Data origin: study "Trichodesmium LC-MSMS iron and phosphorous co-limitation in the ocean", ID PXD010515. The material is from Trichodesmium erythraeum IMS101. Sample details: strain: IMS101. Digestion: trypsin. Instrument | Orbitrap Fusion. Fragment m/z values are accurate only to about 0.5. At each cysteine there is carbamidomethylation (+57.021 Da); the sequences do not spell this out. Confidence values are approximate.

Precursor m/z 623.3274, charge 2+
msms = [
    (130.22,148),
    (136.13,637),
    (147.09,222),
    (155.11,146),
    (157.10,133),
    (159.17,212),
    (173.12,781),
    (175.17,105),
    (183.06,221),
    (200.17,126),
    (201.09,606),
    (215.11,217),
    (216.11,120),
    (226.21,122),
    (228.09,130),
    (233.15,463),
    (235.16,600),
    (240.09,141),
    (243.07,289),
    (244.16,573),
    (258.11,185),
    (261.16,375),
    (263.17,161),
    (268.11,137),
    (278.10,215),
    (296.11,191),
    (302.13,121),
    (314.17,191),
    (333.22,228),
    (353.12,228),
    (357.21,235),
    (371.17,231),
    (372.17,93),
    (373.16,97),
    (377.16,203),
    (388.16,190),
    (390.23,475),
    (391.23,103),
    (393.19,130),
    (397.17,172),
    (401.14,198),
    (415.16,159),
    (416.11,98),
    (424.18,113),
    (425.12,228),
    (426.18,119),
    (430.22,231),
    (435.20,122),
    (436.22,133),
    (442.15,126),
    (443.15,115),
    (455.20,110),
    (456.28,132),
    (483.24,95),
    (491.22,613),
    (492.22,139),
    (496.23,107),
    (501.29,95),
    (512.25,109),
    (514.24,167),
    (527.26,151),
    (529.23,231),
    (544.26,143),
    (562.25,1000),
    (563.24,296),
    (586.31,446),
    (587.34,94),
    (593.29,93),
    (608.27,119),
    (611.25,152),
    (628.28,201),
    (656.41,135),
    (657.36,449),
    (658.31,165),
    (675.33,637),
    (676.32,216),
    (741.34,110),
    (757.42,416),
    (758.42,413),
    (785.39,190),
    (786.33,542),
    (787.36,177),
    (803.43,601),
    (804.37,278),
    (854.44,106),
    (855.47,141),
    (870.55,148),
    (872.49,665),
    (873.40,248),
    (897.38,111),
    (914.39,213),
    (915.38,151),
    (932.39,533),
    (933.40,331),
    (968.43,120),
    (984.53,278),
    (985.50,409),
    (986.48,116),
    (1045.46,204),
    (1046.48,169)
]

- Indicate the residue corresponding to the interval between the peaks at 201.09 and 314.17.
  Difference 113.08, in line with leucine or isoleucine (L/I) (residue mass 113.08).

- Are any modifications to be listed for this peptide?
  No modifications to list.

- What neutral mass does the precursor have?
  It comes to 1244.640 Da, via (m/z − 1.00728) × 2.

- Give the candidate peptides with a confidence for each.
  EALEQIATGWK
Posterior probability: 99%

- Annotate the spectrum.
  * 562.25 = y5+
* 173.12 = a2+
* 675.33 = y6+
* 491.22 = y4+
* 201.09 = b2+
* 803.43 = y7+
* 932.39 = y8+
* 390.23 = y3+
* 933.40 = y8+ M+1
* 563.24 = y5+ M+1
* 804.37 = y7+ M+1
* 333.22 = y2+
* 425.12 = b4-H2O+
* 147.09 = y1+
* 183.06 = b2-H2O+
* 676.32 = y6+ M+1
* 159.17 = imm(W)
* 1045.46 = y9+
* 314.17 = b3+
* 296.11 = b3-H2O+
* 785.39 = y7-H2O+
* 1046.48 = y9+ M+1
* 415.16 = a4+
* 544.26 = y5-H2O+
* 492.22 = y4+ M+1
* 443.15 = b4+
* 391.23 = y3+ M+1
* 373.16 = y3-NH3+

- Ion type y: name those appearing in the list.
  y1, y2, y3, y4, y5, y6, y7, y8 and y9.

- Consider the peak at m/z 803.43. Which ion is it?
  The ion y7+ gives the peak at m/z 803.43; it corresponds to the last 7 residues (QIATGWK), charge 1+.

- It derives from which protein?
  Putative signal transduction protein with Nacht domain (Tery_2632, Q111J7), residues 1079 to 1089.